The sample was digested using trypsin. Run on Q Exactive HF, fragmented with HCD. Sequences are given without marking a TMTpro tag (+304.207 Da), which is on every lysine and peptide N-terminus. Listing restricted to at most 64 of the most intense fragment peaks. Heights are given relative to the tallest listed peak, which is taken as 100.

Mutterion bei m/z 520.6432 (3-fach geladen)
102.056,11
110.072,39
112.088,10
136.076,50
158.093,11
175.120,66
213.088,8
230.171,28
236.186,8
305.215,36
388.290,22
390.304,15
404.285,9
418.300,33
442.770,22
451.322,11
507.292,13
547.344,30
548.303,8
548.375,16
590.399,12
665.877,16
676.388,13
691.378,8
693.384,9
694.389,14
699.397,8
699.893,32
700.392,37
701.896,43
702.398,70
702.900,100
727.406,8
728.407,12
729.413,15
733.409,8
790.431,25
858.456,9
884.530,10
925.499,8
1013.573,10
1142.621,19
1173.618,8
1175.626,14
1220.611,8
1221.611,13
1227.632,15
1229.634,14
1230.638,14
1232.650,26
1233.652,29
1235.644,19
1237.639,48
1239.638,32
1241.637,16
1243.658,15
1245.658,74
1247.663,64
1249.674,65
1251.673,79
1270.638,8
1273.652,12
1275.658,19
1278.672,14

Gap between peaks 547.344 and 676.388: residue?
The gap comes to 129.044. The residue that fits is glutamate (E), residue mass 129.043.

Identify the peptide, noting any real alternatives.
{"IEEGGYKR": "99%"}

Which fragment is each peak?
175.12,y1+
884.53,y5+
442.77,y5++
1013.57,y6+
507.29,y6++
1142.62,y7+
418.30,b1+
547.34,b2+
676.39,b3+
733.41,b4+
790.43,b5+
158.09,y1-NH3+
590.40,y2-NH3+
390.30,a1+
102.06,immonium E
112.09,immonium R-NH3
136.08,immonium Y
305.22,whole tag

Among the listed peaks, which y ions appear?
y1, y5, y6 and y7.